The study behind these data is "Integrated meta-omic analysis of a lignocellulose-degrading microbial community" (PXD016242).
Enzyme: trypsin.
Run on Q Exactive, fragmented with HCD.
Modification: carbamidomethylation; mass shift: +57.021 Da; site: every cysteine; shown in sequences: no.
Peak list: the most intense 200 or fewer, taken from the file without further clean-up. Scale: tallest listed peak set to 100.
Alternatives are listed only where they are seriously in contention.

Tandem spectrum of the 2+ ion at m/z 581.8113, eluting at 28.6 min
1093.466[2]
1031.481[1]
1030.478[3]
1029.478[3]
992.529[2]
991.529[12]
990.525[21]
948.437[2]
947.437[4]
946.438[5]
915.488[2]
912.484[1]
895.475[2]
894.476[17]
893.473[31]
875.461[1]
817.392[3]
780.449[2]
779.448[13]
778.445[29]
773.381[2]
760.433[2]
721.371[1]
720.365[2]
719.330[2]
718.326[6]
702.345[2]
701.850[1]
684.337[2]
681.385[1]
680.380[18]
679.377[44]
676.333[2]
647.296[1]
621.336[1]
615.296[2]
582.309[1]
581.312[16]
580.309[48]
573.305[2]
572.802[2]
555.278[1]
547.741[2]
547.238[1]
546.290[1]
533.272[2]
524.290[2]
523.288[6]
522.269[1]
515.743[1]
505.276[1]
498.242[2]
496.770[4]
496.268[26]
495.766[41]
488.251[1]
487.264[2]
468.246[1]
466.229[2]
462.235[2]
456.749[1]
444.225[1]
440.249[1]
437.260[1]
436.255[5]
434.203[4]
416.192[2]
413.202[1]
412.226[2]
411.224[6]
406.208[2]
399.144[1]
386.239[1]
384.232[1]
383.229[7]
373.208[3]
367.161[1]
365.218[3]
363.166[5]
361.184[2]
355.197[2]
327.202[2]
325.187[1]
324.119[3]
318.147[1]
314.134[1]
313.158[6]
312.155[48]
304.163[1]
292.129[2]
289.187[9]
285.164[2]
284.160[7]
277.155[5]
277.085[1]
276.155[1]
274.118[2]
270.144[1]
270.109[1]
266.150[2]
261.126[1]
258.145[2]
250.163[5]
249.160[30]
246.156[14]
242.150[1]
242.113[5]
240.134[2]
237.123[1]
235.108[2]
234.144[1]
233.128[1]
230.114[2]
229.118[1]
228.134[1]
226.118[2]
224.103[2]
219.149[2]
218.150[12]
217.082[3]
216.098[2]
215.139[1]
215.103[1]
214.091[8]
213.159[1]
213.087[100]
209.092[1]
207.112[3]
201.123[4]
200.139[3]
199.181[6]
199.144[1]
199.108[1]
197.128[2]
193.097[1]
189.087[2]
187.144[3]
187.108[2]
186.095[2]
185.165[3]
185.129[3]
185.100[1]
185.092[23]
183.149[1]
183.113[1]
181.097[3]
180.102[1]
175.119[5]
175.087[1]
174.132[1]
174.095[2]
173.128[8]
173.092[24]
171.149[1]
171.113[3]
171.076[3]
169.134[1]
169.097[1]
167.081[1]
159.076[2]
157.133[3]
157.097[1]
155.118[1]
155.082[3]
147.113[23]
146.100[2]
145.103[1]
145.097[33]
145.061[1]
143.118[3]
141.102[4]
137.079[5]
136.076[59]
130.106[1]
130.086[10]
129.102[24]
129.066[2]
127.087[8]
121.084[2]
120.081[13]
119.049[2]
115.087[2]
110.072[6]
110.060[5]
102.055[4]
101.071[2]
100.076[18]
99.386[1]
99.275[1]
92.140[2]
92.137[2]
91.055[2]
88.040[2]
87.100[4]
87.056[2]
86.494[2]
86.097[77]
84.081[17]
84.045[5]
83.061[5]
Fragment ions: {"147.113": "y1 +K", "218.150": "y2 +A", "289.187": "y3 +A", "436.255": "y4 +F", "523.288": "y5 +S", "679.377": "y7 +VG", "778.445": "y8 +V", "893.473": "y9 +D", "990.525": "y10 +P", "495.766": "y10^2", "546.290": "y11^2 +T", "173.092": "b2 +AT", "270.144": "b3 +P", "129.102": "y1-H2O", "130.086": "y1-NH3", "200.139": "y2-H2O", "201.123": "y2-NH3", "505.276": "y5-H2O", "760.433": "y8-H2O", "875.461": "y9-H2O", "155.082": "b2-H2O", "367.161": "b4-H2O", "466.229": "b5-H2O", "145.097": "a2", "242.150": "a3", "572.802": "prec-H2O^2", "274.118": "GSF-H2O internal", "292.129": "GSF internal", "312.155": "PDV internal", "314.134": "TPD internal", "363.166": "GSFA internal", "411.224": "PDVV internal", "413.202": "TPDV internal", "468.246": "PDVVG internal", "555.278": "PDVVGS internal", "84.081": "imm(K-NH3)", "88.040": "imm(D)", "120.081": "imm(F)", "121.084": "imm(F) iso1", "130.106": "y1-H2O iso1", "146.100": "a2 iso1", "174.095": "b2 iso1", "313.158": "PDV internal iso1", "412.226": "PDVV internal iso1", "437.260": "y4 iso1", "496.268": "y10^2 iso1", "496.770": "y10^2 iso2", "524.290": "y5 iso1", "573.305": "prec-H2O^2 iso1", "680.380": "y7 iso1", "681.385": "y7 iso2", "779.448": "y8 iso1", "780.449": "y8 iso2", "894.476": "y9 iso1", "895.475": "y9 iso2", "991.529": "y10 iso1", "992.529": "y10 iso2"}
Putative peptide: ATPDVVGSFAAK
Estimated confidence: high, 99%
PTMs: none; Elemental formula: C52H83N13O17; Calculated monoisotopic mass: 1161.6030 Da; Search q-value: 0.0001; Taxon: Coprothermobacter proteolyticus; Observed mass: 1161.608 Da